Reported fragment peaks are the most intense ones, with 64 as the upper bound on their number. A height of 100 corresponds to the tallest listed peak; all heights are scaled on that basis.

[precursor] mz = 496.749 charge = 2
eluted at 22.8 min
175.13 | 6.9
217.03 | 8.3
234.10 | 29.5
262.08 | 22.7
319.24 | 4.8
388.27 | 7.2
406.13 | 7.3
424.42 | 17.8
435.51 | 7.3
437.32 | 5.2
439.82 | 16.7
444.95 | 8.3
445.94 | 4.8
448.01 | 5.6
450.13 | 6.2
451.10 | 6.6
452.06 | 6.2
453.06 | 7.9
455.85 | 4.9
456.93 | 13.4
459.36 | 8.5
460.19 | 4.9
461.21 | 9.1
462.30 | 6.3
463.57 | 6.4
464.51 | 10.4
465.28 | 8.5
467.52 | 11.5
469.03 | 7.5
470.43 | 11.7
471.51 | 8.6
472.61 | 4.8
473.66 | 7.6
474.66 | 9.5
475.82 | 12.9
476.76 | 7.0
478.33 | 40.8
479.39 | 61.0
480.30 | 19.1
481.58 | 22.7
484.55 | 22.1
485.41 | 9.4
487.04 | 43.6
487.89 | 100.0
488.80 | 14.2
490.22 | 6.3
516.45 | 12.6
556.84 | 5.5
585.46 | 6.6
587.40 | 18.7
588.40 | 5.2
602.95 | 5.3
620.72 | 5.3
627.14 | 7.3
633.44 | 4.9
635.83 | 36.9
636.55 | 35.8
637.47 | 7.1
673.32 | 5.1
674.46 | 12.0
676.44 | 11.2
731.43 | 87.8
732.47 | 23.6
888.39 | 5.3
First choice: NFGSAQNVR
Confidence in the match: 99%
Elemental formula: C41H65N15O14; Monoisotopic mass: 991.4835 Da; Bond coverage: 6 of 8; Taxon: Clostridioides difficile; Observed mass: 991.483 Da; Stretches of unproven order: Q6-V8
Peak assignments: y1 = 175.13, a2 = 234.10, b2 = 262.08, b3 = 319.24, b4 = 406.13, y8(2+) = 439.82, b5-H2O = 459.36, prec-H2O(2+) = 487.89, y4 = 516.45, y5 = 587.40, y6 = 674.46, y7 = 731.43, y7+i = 732.47

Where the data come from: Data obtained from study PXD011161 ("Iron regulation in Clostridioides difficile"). The biological material was derived from Clostridioides difficile 050-P50-2011. The sample: material: cells (cytoplasmic proteome); genotype: wild type; treatment: low iron; dose: 0.2 µM iron; time: exponential growth phase; medium: Clostridium difficile minimal medium (CDMM). Enzyme: trypsin. The spectra come from LTQ Orbitrap Elite, and fragmentation was by CID. Fragments were measured at unit resolution, so match them within 0.5 m/z.